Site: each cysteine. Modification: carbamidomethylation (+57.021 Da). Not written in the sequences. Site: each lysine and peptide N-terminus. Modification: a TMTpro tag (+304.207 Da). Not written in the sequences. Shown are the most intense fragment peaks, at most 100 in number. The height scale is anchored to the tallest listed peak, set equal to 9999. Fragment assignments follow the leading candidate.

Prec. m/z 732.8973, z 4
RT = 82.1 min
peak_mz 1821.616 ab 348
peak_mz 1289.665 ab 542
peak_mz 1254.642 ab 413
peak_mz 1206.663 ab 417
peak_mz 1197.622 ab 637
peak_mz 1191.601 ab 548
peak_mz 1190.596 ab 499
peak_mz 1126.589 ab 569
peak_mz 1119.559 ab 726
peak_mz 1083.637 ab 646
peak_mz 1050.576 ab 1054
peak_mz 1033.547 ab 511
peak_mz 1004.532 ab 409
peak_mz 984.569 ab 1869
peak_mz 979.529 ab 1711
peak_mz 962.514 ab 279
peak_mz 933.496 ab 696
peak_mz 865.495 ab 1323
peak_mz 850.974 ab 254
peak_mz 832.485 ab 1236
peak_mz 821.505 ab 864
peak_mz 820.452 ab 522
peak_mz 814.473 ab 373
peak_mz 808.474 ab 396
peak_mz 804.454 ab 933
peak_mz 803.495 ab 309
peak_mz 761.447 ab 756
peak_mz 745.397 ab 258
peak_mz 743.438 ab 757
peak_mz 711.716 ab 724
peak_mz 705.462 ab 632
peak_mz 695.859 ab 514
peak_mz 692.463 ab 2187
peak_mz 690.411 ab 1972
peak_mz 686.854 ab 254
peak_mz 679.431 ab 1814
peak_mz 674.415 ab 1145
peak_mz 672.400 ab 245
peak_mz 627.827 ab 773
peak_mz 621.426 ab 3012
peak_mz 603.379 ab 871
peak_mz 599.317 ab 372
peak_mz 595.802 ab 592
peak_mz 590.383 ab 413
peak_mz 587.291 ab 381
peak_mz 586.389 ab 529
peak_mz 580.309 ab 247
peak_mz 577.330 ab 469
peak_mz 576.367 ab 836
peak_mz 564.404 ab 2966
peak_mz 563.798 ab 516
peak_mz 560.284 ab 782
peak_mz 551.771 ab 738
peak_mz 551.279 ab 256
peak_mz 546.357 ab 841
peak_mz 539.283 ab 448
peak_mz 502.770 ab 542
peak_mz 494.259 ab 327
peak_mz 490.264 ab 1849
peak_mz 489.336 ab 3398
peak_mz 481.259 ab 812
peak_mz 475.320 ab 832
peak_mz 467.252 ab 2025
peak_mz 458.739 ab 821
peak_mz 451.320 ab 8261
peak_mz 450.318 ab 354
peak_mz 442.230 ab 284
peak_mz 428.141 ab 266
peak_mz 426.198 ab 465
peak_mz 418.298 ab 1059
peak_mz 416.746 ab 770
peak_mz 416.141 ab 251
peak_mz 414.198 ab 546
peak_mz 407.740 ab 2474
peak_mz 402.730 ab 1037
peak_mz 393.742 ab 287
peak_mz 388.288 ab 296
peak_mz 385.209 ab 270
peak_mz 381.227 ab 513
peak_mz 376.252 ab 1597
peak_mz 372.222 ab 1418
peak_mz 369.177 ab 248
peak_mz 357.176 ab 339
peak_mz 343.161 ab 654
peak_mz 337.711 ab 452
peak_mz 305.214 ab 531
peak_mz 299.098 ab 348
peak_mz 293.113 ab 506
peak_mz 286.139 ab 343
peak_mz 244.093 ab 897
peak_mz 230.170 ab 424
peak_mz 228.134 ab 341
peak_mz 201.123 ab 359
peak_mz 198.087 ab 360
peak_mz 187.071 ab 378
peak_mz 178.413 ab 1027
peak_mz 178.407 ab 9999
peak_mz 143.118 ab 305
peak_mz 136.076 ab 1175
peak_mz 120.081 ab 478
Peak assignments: 451.32 (y1 +K), 564.40 (y2 +L), 621.43 (y3 +G), 692.46 (y4 +A), 821.51 (y5 +E), 984.57 (y6 +Y), 1083.64 (y7 +V), 376.25 (b1 +A), 489.34 (b2 +I), 576.37 (b3 +S), 690.41 (b4 +N), 804.45 (b5 +N), 933.50 (b6 +E), 1004.53 (b7 +A), 1119.56 (b8 +D), 1190.60 (b9 +A), 1289.67 (b10 +V), 803.50 (y5-H2O), 672.40 (b4-H2O), 228.13 (GGL internal), 286.14 (DAV internal), 343.16 (LDGG internal), 357.18 (ADAV internal), 136.08 (imm(Y)), 305.21 (intact tag), 1191.60 (b9 isotope)
Match: AISNNEADAVTLDGGLVYEAGLK
Estimated probability: 0.90
Competing matches: n/a
Matched intensity: 38% | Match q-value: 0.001 | From protein: Serotransferrin (TF, Q29443) | Residues: 69-91 | Organism: Bos taurus | Neutral mass: 2927.560 Da | Order not shown by the fragments: T11-L16

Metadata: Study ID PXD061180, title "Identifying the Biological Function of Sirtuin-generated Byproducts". The origin of the sample is Homo sapiens. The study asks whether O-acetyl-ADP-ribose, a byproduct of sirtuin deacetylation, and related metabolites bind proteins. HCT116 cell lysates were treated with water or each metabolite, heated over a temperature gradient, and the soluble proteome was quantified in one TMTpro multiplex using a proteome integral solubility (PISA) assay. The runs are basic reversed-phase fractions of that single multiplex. Conditions of this sample: strain: HCT116; material: cell lysate; extract: soluble fraction after 48-58 °C heat gradient; multiplexed treatments: water control, O-acetyl-ADP-ribose, ADP-ribose, nicotinamide, NAD, AMP (1 mM each). Cleaved with trypsin. Mass spectrometer Orbitrap Fusion Lumos, fragmentation HCD.